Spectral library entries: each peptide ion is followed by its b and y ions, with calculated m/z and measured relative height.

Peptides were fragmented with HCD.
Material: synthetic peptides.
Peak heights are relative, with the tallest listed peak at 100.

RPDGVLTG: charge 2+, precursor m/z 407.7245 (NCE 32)
177.09: 59 = y2 / 254.16: 6 = b2 /
369.19: 20 = b3 / 370.21: 7 = b7 2+ /
426.21: 28 = b4 / 525.28: 100 = b5 /
638.36: 83 = b6

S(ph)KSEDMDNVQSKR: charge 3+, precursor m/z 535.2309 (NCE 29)
175.12: 14 = y1 / 259.66: 11 = y4 2+ /
309.19: 19 = y5 2+ / 366.21: 30 = y6 2+ /
390.25: 39 = y3 / 489.25: 26 = y8 2+ /
518.30: 80 = y4 / 546.76: 19 = y9 2+ /
611.28: 21 = y10 2+ / 617.37: 16 = y5 /
627.20: 9 = b5 / 654.80: 100 = y11 2+ /
731.42: 14 = y6 / 846.44: 14 = y7 /
1092.51: 6 = y9

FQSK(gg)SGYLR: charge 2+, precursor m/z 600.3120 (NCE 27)
175.12: 6 = y1 / 276.13: 32 = b2 /
288.20: 3 = y2 / 363.17: 5 = b3 /
451.27: 1 = y3 / 462.75: 8 = y7 2+ /
508.29: 10 = y4 / 526.78: 5 = y8 2+ /
595.32: 30 = y5 / 605.30: 2 = b4 /
692.34: 2 = b5 / 837.46: 14 = y6 /
924.49: 100 = y7 / 1025.51: 2 = b8 /
1052.55: 4 = y8

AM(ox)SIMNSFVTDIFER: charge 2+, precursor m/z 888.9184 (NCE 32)
175.12: 63 = y1 / 219.08: 57 = b2 /
304.16: 17 = y2 / 306.11: 55 = b3 /
419.20: 18 = b4 / 451.23: 23 = y3 /
564.31: 47 = y4 / 679.34: 23 = y5 /
751.31: 14 = b7 / 780.39: 53 = y6 /
879.46: 52 = y7 / 1026.53: 36 = y8 /
1113.56: 51 = y9 / 1227.60: 73 = y10 /
1358.64: 100 = y11 / 1471.72: 18 = y12 /
1558.76: 31 = y13

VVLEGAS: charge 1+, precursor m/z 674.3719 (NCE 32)
106.05: 7 = y1 / 177.09: 9 = y2 /
199.14: 100 = b2 / 234.11: 11 = y3 /
312.23: 58 = b3 / 363.15: 19 = y4 /
441.27: 15 = b4 / 476.24: 25 = y5 /
569.33: 8 = b6

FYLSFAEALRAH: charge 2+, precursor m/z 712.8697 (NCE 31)
156.08: 31 = y1 / 227.11: 8 = y2 /
311.14: 100 = b2 / 383.21: 11 = y3 /
384.21: 3 = y7 2+ / 424.22: 15 = b3 /
457.75: 9 = y8 2+ / 496.30: 12 = y4 /
501.26: 17 = y9 2+ / 511.26: 9 = b4 /
557.80: 27 = y10 2+ / 567.34: 29 = y5 /
639.34: 9 = y11 2+ / 658.32: 2 = b5 /
696.38: 39 = y6 / 767.42: 66 = y7 /
914.48: 48 = y8 / 1001.52: 88 = y9 /
1114.60: 51 = y10 / 1198.63: 4 = b10 /
1269.66: 6 = b11 / 1277.66: 2 = y11

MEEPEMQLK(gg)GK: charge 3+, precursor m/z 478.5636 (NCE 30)
147.11: 11 = y1 / 204.13: 41 = y2 /
261.09: 61 = b2 / 280.18: 5 = y4 2+ /
390.13: 54 = b3 / 409.73: 4 = y6 2+ /
446.27: 100 = y3 / 487.19: 23 = b4 /
522.78: 40 = y8 2+ / 559.36: 100 = y4 /
616.23: 69 = b5 / 687.41: 34 = y5 /
747.27: 15 = b6 / 818.46: 18 = y6 /
875.33: 8 = b7 / 947.50: 6 = y7 /
1044.55: 6 = y8

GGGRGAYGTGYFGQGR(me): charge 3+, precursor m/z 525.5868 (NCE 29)
189.13: 3 = y1 / 193.10: 8 = b5 2+ /
246.16: 7 = y2 / 289.66: 18 = y5 2+ /
371.19: 4 = y6 2+ / 374.21: 12 = y3 /
417.70: 4 = b10 2+ / 431.24: 100 = y4 /
456.23: 5 = b6 / 499.23: 2 = b11 2+ /
578.30: 97 = y5 / 619.29: 11 = b7 /
676.32: 13 = b8 / 741.37: 17 = y6 /
759.37: 3 = y15 2+ / 777.36: 11 = b9 /
798.39: 22 = y7 / 834.39: 47 = b10 /
899.44: 1 = y8 / 997.45: 26 = b11

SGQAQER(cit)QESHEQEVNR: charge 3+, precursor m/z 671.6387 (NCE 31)
145.06: 44 = b2 / 175.12: 14 = y1 /
273.12: 100 = b3 / 289.16: 17 = y2 /
344.16: 58 = b4 / 388.23: 21 = y3 /
456.22: 19 = y7 2+ / 472.22: 10 = b5 /
499.74: 38 = y8 2+ / 517.27: 17 = y4 /
564.26: 26 = y9 2+ / 601.26: 7 = b6 /
620.27: 32 = b11 2+ / 628.29: 88 = y10 2+ /
645.33: 38 = y5 / 706.83: 27 = y11 2+ /
771.35: 56 = y12 2+ / 774.37: 43 = y6 /
835.38: 37 = y13 2+ / 862.88: 70 = b15 2+ /
870.90: 77 = y14 2+ / 911.43: 23 = y7 /
934.93: 2 = y15 2+ / 998.47: 29 = y8 /
1127.51: 18 = y9 / 1239.53: 1 = b11 /
1255.57: 26 = y10

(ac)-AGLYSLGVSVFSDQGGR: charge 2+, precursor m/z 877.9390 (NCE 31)
171.08: 2 = b2 / 175.12: 2 = y1 /
232.14: 3 = y2 / 284.16: 100 = b3 /
289.16: 7 = y3 / 417.22: 14 = y4 /
447.22: 36 = b4 / 532.25: 8 = y5 /
534.26: 18 = b5 / 611.31: 2 = y12 2+ /
619.28: 17 = y6 / 647.34: 6 = b6 /
704.36: 28 = b7 / 766.35: 34 = y7 /
803.43: 8 = b8 / 865.42: 17 = y8 /
952.45: 68 = y9 / 1051.52: 18 = y10 /
1108.54: 65 = y11 / 1221.62: 13 = y12 /
1308.65: 17 = y13 / 1471.72: 6 = y14

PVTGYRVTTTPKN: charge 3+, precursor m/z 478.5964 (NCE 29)
133.06: 24 = y1 / 197.13: 39 = b2 /
261.16: 8 = y2 / 298.18: 6 = b3 /
358.21: 34 = y3 / 437.74: 4 = b8 2+ /
459.26: 4 = y4 / 538.79: 12 = b10 2+ /
560.30: 5 = y5 / 568.81: 14 = y10 2+ /
619.33: 100 = y11 2+ / 661.35: 5 = y6 /
668.86: 28 = y12 2+ / 674.36: 4 = b6 /
975.53: 5 = b9 / 1076.57: 10 = b10

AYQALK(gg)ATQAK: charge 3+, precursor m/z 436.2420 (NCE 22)
147.11: 8 = y1 / 218.15: 10 = y2 /
235.11: 40 = b2 / 346.21: 9 = y3 /
363.17: 29 = b3 / 380.72: 74 = y6 2+ /
395.22: 7 = b6 2+ / 434.20: 30 = b4 /
437.26: 39 = y7 2+ / 447.26: 38 = y4 /
472.78: 44 = y8 2+ / 518.29: 100 = y5 /
536.81: 67 = y9 2+ / 547.29: 16 = b5 /
618.34: 41 = y10 2+ / 760.43: 19 = y6 /
789.43: 2 = b6 / 873.52: 7 = y7 /
944.55: 9 = y8

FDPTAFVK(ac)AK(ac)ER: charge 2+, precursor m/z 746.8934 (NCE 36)
175.12: 18 = y1 / 263.10: 10 = b2 /
304.16: 7 = y2 / 407.74: 2 = y6 2+ /
474.27: 14 = y3 / 481.28: 2 = y7 2+ /
532.24: 7 = b5 / 545.30: 42 = y4 /
615.85: 6 = y10 2+ / 679.31: 4 = b6 /
715.41: 77 = y5 / 814.48: 75 = y6 /
961.55: 100 = y7 / 1032.58: 76 = y8 /
1133.63: 41 = y9 / 1230.68: 24 = y10 /
1345.71: 2 = y11